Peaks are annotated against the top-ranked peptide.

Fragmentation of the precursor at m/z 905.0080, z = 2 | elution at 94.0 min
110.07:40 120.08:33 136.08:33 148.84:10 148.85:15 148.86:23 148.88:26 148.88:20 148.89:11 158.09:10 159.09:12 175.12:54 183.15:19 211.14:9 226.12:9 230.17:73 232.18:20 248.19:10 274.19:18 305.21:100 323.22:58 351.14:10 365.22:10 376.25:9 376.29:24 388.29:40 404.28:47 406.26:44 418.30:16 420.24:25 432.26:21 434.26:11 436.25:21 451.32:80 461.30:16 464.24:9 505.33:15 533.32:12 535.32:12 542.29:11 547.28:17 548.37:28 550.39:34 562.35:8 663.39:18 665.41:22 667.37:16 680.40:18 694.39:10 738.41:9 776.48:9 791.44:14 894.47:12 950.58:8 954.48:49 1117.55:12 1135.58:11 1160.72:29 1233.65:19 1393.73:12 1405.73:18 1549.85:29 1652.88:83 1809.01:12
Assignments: {"136.08": "immonium Y", "158.09": "y1-NH3", "175.12": "y1", "274.19": "y2", "305.21": "tag ion", "376.29": "a1", "404.28": "b1", "505.33": "b2", "548.37": "a3", "694.39": "y6", "894.47": "y8", "1233.65": "y11", "1405.73": "y13", "1809.01": "precursor"}
Sequence: [TMTpro]-VTAPLEAEYSGLVR, firm
Modifications: a TMTpro tag on the N-terminus
Monoisotopic mass: 1808.0005 Da
Explained intensity: 26%
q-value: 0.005
Neutral mass: 1808.001 Da
Order not shown by the fragments: P4-E6, A7-E8, Y9-L12

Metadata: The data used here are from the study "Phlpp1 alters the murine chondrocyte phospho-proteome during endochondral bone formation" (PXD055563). Organism of origin: Mus musculus. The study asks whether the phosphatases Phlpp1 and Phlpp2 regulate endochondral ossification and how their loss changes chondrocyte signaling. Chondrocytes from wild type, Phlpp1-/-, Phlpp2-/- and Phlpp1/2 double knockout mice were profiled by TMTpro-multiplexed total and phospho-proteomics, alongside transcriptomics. Sample conditions: material: chondrocytes; extract: total protein (unenriched); fraction: 01. Proteolysis was carried out with trypsin. Run on Orbitrap Fusion Lumos.